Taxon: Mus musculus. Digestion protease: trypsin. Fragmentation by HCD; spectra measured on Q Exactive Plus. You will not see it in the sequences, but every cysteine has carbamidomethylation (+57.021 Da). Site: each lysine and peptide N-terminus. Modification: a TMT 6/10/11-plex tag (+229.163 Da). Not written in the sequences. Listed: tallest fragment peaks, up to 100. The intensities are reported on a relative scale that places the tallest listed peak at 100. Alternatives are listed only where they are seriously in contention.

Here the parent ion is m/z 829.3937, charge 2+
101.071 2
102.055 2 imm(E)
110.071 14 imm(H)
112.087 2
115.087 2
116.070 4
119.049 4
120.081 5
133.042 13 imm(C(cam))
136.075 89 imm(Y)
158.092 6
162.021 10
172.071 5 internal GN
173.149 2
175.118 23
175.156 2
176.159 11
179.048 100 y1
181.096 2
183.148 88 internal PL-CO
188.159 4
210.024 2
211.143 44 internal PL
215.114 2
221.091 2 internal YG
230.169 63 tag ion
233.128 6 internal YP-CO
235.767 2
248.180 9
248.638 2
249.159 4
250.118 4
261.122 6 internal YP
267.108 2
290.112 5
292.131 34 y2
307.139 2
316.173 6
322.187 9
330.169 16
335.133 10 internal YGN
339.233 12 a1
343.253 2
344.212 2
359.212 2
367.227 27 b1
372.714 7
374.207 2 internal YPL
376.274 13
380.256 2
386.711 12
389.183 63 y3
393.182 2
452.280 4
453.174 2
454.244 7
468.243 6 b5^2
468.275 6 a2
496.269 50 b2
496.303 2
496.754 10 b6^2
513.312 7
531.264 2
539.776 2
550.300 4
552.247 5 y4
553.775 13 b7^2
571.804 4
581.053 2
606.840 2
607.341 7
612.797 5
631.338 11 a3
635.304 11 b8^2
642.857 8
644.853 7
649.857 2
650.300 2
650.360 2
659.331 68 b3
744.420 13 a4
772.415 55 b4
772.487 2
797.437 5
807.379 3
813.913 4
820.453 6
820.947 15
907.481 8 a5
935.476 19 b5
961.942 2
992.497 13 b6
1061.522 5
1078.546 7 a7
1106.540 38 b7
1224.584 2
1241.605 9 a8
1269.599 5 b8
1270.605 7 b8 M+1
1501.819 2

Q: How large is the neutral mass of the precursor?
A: 1656.773 Da, found by subtracting 1.00728 from the m/z and multiplying the difference by 2.

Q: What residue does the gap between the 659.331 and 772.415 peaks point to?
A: Between the peaks lies a gap of 113.084, matching leucine or isoleucine (L/I), for which the residue mass is 113.084.

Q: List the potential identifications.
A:
1. HEYLYGNYPLC [near certain]

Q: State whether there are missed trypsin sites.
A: It has none.

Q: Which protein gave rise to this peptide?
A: Phosphatidylinositol 4,5-bisphosphate 3-kinase catalytic subunit delta isoform (Pik3cd, O35904), residues 247 to 257 (other genes whose proteins hold it: 1).